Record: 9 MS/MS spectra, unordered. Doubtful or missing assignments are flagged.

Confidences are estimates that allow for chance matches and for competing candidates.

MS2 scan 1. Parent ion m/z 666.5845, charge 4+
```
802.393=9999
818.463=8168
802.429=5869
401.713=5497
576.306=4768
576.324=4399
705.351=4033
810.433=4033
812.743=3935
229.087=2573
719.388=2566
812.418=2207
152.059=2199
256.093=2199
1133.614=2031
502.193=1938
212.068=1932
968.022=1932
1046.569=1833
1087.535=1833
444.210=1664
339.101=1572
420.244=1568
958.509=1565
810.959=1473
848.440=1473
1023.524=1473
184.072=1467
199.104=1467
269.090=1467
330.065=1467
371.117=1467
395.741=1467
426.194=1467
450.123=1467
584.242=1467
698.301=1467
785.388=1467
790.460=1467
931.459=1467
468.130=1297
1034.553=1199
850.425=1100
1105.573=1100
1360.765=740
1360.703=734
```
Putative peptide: NNGSEVQSLDPH[Carbamidomethyl]KIEGVPESNISR
How sure: 30%
Not ruled out: NNGSEVQSLDPHK[Carbamidomethyl]IEGVPESNISR, 5%
Assigned peaks (top candidate):
| m/z | ion |
|---|---|
| 802.393 | y7 |
| 401.713 | y7++ |
| 576.306 | y5 |
| 705.351 | y6 |
| 810.433 | y14++ |
| 719.388 | int PH[Carbamidomethyl]KIEG |
| 812.418 | y22+++ |
| 502.193 | b5 |
| 212.068 | b2-NH3 |
| 1087.535 | y10 |
| 444.210 | int SEVQ |
| 958.509 | y9 |
| 1023.524 | y18-NH3++ |
| 269.090 | b3-NH3 |
| 584.242 | b6-NH3 |
| 785.388 | y7-NH3 |
| 931.459 | b17++ |
| 850.425 | y23+++ |

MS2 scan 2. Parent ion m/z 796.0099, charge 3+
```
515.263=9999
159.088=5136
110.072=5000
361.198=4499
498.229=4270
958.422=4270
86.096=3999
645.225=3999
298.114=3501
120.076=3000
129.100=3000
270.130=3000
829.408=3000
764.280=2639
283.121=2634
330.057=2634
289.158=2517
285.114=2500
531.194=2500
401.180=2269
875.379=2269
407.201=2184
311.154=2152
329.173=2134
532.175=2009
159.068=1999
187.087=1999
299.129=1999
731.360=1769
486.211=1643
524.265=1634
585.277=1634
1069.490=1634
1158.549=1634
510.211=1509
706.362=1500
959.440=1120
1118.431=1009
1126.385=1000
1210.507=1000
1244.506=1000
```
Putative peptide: DYHDNFTTFSAEEWQPQ[Deamidated]NR
How sure: 50%
Not ruled out: DYHDNFTTFSAEEWQPQN[Deamidated]R, 25%
Assigned peaks (top candidate):
| m/z | ion |
|---|---|
| 515.263 | y4 |
| 110.072 | immonium H |
| 498.229 | y4-NH3 |
| 958.422 | y7 |
| 645.225 | b5 |
| 829.408 | y6 |
| 289.158 | y2 |
| 401.180 | y3-NH3 |
| 1069.490 | y8-H2O |

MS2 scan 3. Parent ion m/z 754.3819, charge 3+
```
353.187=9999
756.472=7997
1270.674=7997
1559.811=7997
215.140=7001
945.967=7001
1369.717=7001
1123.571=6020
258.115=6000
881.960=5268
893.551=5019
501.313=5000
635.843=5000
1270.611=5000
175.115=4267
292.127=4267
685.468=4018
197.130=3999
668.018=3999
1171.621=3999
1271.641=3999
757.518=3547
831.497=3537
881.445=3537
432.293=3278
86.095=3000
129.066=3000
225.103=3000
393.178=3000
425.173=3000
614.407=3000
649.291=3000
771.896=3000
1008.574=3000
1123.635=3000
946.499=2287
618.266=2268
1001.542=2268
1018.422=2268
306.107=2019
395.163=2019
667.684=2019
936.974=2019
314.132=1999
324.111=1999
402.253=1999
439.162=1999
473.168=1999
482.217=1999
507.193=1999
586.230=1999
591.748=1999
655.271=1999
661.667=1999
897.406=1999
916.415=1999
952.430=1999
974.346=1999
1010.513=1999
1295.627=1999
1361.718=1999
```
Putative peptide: EIQETTW[Trp->Kynurenin]VFDDHAAIVVQR
How sure: 85%
Elemental formula: C100H153N27O33
Bond coverage: 11 of 18
Assigned peaks:
| m/z | ion |
|---|---|
| 353.187 | b3-H2O |
| 756.472 | y7 |
| 1270.674 | y11 |
| 1559.811 | y13 |
| 215.140 | a2 |
| 945.967 | y16++ |
| 1369.717 | y12 |
| 1123.571 | y10 |
| 501.313 | y4 |
| 635.843 | y11++ |
| 881.445 | y15++ |
| 86.095 | immonium L/I |
| 393.178 | int TTW[Trp->Kynurenin] |
| 614.407 | y5 |
| 771.896 | y13-NH3++ |
| 1008.574 | y9 |
| 936.974 | y16-H2O++ |
| 402.253 | y3 |
| 439.162 | int DDHA |
| 482.217 | b4-H2O |

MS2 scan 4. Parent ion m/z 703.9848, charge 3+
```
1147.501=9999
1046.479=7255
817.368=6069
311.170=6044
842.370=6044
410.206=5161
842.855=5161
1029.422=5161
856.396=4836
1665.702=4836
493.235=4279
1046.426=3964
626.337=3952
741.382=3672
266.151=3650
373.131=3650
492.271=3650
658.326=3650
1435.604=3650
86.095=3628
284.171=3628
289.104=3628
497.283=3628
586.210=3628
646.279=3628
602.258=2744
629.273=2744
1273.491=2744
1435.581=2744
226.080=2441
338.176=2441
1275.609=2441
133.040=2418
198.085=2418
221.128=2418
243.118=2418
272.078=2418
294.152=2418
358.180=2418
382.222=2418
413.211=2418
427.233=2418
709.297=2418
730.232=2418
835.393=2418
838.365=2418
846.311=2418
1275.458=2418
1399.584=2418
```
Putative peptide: QNLATFC[Carbamidomethyl]QTW[Trp->Kynurenin]DDENVHK
How sure: 90%
Elemental formula: C89H132N26O32S
Bond coverage: 8 of 16
Assigned peaks:
| m/z | ion |
|---|---|
| 1147.501 | y9 |
| 1046.479 | b9-H2O |
| 817.368 | b7-H2O |
| 842.370 | y13++ |
| 410.206 | b4-NH3 |
| 1029.422 | y8-NH3 |
| 856.396 | y7 |
| 1665.702 | y13-H2O |
| 626.337 | y5 |
| 658.326 | b6-NH3 |
| 86.095 | immonium L/I |
| 284.171 | y2 |
| 497.283 | y4 |
| 629.273 | y10-H2O++ |
| 1435.581 | y11 |
| 226.080 | b2-NH3 |
| 338.176 | b3-H2O |
| 427.233 | b4 |
| 709.297 | y11-H2O++ |
| 835.393 | b7 |
| 838.365 | y7-H2O |

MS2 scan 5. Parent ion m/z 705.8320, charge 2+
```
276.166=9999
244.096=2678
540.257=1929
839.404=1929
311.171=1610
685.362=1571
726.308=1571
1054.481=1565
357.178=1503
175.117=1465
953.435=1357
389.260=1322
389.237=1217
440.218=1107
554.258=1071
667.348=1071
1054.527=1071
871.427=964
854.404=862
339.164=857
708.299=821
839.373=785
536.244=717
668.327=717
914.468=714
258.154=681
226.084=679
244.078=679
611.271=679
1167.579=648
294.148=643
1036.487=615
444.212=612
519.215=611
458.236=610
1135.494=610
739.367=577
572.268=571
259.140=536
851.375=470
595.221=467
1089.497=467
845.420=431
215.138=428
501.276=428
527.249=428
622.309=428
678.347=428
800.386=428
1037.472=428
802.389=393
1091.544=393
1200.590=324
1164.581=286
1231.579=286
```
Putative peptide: ENITNLDAC[Trioxidation]ITR
How sure: 85%
Elemental formula: C55H95N17O24S
Bond coverage: 9 of 11
Assigned peaks:
| m/z | ion |
|---|---|
| 276.166 | y2 |
| 244.096 | b2 |
| 839.404 | y7 |
| 685.362 | b6 |
| 726.308 | y6 |
| 1054.481 | y9 |
| 357.178 | b3 |
| 175.117 | y1 |
| 953.435 | y8 |
| 440.218 | b4-H2O |
| 554.258 | b5-H2O |
| 667.348 | b6-H2O |
| 871.427 | b8 |
| 854.404 | b8-NH3 |
| 339.164 | b3-H2O |
| 708.299 | y6-H2O |
| 668.327 | b6-NH3 |
| 258.154 | y2-H2O |
| 226.084 | b2-H2O |
| 611.271 | y5 |
| 1167.579 | y10 |
| 1036.487 | y9-H2O |
| 444.212 | int TNLD |
| 1135.494 | b10 |
| 572.268 | b5 |
| 259.140 | y2-NH3 |
| 215.138 | int IT |
| 800.386 | b7 |
| 1037.472 | y9-NH3 |

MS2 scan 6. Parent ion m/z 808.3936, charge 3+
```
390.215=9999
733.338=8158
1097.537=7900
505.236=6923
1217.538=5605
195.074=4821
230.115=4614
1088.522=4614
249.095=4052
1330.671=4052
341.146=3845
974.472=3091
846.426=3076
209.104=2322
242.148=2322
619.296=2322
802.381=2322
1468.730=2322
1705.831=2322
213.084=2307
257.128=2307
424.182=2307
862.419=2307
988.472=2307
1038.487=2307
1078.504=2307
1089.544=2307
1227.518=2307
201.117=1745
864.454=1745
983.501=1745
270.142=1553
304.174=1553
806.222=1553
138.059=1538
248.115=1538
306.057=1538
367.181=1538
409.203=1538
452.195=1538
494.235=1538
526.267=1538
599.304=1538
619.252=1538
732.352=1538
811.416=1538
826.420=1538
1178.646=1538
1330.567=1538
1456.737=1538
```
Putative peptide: TQTQLQQQHLENQINNN[Deamidated]SQR
How sure: 80%
Assigned peaks:
| m/z | ion |
|---|---|
| 390.215 | y3 |
| 733.338 | y6 |
| 1097.537 | y18++ |
| 505.236 | y4 |
| 1217.538 | y10 |
| 230.115 | b2 |
| 1088.522 | y9 |
| 974.472 | y8 |
| 846.426 | y7 |
| 802.381 | parent-H2O+++ |
| 1705.831 | y14-H2O |
| 213.084 | b2-NH3 |
| 862.419 | y14++ |
| 1038.487 | y17-NH3++ |
| 494.235 | int HLEN |

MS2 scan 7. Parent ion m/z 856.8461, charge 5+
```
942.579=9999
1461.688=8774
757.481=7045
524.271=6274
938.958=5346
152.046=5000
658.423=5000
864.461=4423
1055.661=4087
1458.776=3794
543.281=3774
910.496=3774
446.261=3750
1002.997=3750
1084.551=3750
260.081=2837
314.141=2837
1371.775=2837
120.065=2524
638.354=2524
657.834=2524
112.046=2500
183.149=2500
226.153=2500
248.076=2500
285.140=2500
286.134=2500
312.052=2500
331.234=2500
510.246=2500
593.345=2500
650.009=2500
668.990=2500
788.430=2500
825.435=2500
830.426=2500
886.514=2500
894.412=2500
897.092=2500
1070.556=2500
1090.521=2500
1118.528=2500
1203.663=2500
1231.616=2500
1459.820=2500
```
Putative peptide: no reliable match

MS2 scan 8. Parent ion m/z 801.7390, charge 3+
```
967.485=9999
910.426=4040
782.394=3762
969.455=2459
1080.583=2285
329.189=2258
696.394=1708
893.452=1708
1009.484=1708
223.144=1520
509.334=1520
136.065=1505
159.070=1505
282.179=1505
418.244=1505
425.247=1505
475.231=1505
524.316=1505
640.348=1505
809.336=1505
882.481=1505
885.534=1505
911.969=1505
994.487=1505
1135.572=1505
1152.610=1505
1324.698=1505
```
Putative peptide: DLLGATNPANALAGTLRADYADSL
How sure: 35%
Assigned peaks:
| m/z | ion |
|---|---|
| 967.485 | b10 |
| 910.426 | y8 |
| 782.394 | b8 |
| 994.487 | y20-NH3++ |
| 1135.572 | y23-H2O++ |

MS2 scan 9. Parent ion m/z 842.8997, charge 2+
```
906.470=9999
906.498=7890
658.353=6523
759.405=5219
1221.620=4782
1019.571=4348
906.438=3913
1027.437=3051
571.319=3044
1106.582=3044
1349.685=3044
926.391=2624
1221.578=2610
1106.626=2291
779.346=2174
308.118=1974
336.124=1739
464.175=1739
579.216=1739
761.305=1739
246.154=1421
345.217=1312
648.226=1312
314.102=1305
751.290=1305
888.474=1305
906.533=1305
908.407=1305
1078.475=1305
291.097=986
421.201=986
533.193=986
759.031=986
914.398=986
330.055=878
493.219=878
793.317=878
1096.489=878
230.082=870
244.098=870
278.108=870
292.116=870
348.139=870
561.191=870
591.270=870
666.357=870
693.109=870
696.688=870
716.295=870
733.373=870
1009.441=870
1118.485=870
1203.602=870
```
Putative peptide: N[Deamidated]GYQDSLFTSPEVAR
How sure: 99%
Elemental formula: C73H109N19O27
Bond coverage: 9 of 14
Assigned peaks:
| m/z | ion |
|---|---|
| 906.470 | y8 |
| 658.353 | y6 |
| 759.405 | y7 |
| 1221.620 | y11 |
| 1019.571 | y9 |
| 1027.437 | b9 |
| 571.319 | y5 |
| 1106.582 | y10 |
| 1349.685 | y12 |
| 926.391 | b8 |
| 308.118 | a3 |
| 336.124 | b3 |
| 464.175 | b4 |
| 579.216 | b5 |
| 761.305 | b7-H2O |
| 246.154 | y2 |
| 648.226 | b6-H2O |
| 888.474 | y8-H2O |
| 561.191 | b5-H2O |
| 1009.441 | b9-H2O |
| 1203.602 | y11-H2O |

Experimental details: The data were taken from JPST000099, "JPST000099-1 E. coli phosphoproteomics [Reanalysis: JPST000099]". The origin of the sample is Escherichia coli. The enzyme used for digestion was trypsin. The experiment used TripleTOF 5600 as its mass spectrometer.